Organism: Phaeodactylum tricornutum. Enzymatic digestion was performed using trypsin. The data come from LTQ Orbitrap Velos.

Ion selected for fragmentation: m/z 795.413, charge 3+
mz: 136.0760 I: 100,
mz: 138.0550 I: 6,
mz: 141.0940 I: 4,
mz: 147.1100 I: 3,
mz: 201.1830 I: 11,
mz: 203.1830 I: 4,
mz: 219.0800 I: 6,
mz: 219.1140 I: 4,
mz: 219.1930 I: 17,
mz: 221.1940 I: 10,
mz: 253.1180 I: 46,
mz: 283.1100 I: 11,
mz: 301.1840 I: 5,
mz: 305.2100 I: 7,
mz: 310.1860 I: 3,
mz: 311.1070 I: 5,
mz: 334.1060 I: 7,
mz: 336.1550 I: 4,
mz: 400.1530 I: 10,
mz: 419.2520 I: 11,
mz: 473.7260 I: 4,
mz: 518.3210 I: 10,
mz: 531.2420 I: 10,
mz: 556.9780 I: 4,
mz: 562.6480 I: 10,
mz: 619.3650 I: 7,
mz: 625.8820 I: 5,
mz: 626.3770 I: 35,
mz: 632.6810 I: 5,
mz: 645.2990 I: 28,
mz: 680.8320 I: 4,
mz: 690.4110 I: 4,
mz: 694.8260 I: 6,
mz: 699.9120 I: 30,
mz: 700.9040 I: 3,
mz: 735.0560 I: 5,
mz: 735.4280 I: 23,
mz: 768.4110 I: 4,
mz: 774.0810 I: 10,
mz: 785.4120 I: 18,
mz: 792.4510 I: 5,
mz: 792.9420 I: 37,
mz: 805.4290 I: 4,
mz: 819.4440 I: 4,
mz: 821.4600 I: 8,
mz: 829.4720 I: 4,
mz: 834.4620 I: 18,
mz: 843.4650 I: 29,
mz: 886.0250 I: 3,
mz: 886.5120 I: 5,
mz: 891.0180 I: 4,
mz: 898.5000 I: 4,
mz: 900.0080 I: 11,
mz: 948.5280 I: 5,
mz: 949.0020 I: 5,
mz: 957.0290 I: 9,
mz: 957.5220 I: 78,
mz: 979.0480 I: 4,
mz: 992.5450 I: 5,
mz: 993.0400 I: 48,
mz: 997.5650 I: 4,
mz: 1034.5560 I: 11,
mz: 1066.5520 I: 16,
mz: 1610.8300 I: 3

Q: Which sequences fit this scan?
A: (itraq8)-NVTAEK(itraq8)FADTIDAM(ox)YA [high]

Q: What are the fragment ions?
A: 136.0760 (immonium Y), 219.0800 (int AM(ox)), 219.1140 (int FA), 253.1180 (y2+), 283.1100 (int M(ox)Y-CO), 305.2100 (whole tag), 311.1070 (int M(ox)Y), 334.1060 (int DAM(ox)), 336.1550 (y3-CH4SO+), 400.1530 (y3+), 419.2520 (b1+), 518.3210 (b2+), 619.3650 (b3+), 626.3770 (b6++), 690.4110 (b4+), 699.9120 (b7++), 735.4280 (b8++), 774.0810 (precursor-CH4SO+++), 792.9420 (b9++), 819.4440 (b5+), 834.4620 (b10-H2O++), 843.4650 (b10++), 900.0080 (b11++), 949.0020 (b12-NH3++), 957.5220 (b12++), 993.0400 (b13++), 1066.5520 (b14++)